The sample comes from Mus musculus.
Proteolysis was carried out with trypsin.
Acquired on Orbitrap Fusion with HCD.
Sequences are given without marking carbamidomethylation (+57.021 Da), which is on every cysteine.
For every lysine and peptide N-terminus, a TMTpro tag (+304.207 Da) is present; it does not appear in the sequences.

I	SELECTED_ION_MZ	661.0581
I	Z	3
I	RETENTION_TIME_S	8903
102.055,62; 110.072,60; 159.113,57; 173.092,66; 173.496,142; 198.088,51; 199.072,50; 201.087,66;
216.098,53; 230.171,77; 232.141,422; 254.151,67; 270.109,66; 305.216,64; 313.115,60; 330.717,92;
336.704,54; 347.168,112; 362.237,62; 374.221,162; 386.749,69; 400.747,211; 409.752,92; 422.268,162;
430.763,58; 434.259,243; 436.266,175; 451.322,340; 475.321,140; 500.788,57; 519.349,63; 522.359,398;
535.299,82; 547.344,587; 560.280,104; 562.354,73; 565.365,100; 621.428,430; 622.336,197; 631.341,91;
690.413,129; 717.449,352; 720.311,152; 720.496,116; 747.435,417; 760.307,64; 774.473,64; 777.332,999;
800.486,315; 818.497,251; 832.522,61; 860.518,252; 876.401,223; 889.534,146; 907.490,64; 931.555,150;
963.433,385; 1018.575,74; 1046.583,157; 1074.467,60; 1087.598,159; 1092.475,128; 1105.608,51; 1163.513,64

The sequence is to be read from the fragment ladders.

The precursor is at m/z 661.0581, its charge is 3+, and its neutral mass is 1980.152 Da.

y ladder from the C-terminus, baseline water + proton = 19.018:
y1 451.322: +432.304 = K(+304.21)
y2 522.359: +71.037 = A
y3 621.428: +99.069 = V
y4 720.496: +99.068 = V
From the final y ion to the whole peptide (MH+): 1260.66 = a stretch that the mass alone does not identify

b series, N-terminal residue first, counted from a proton (1.007):
b1 362.237: +361.230 = G with the terminal +304.21
b2 475.321: +113.084 = L/I
b3 562.354: +87.033 = S
b4 690.413: +128.059 = Q
b5 747.435: +57.022 = G
b6 860.518: +113.083 = L/I
b7 931.555: +71.037 = A
b8 1046.583: +115.028 = D

Between the cleavages of b 1046.583 and y 720.496, by the precursor mass: 215.09 = tentatively N + T, or Q + S, order unknown

That gives GLSQGLAD[215.09 Da]VVAK; these steps do not settle the rest. Leu and Ile weigh the same, so both are written L.

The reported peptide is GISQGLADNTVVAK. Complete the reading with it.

NT accounts for the 215.09 gap (calc. 215.091).
Whole peptide: calculated 1980.150 Da, measured 1980.152.

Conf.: 0.99
Explained peaks: 451.322 is y1; 522.359 is y2; 621.428 is y3; 720.496 is y4; 362.237 is b1; 475.321 is b2; 562.354 is b3; 690.413 is b4; 747.435 is b5; 860.518 is b6; 931.555 is b7; 1046.583 is b8; 832.522 is a6; 305.216 is whole tag